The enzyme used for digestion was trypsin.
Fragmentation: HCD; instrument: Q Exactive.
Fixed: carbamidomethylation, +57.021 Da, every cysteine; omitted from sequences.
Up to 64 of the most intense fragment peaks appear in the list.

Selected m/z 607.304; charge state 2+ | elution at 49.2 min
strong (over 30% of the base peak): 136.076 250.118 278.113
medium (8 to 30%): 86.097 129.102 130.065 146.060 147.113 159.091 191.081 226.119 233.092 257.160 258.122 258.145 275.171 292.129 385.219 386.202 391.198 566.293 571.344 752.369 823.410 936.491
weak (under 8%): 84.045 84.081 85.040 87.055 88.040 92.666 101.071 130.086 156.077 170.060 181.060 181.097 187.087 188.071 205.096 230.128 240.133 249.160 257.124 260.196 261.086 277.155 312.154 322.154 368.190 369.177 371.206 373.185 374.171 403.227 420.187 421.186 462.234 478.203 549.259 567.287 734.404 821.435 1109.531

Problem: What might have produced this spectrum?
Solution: NYLAWYQQK [very high, 99%]

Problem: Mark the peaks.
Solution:
  84.045 immonium Q-NH3
  84.081 immonium K-NH3
  86.097 immonium L/I
  87.055 a1+
  101.071 immonium Q
  129.102 y1-H2O+
  130.086 y1-NH3+
  136.076 immonium Y
  147.113 y1+
  159.091 immonium W
  230.128 AW-CO internal
  249.160 YL-CO internal
  250.118 a2+
  257.124 QQ internal
  257.160 y2-H2O+
  258.122 AW internal
  258.145 y2-NH3+
  261.086 b2-NH3+
  275.171 y2+
  277.155 YL internal
  278.113 b2+
  292.129 YQ internal
  371.206 LAW internal
  373.185 b3-H2O+
  374.171 b3-NH3+
  385.219 y3-H2O+
  386.202 y3-NH3+
  391.198 b3+
  403.227 y3+
  420.187 YQQ internal
  421.186 AWY internal
  462.234 b4+
  566.293 y4+
  752.369 y5+
  823.410 y6+
  936.491 y7+

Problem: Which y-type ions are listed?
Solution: y1, y2, y3, y4, y5, y6 and y7.

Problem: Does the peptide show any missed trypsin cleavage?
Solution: There are none.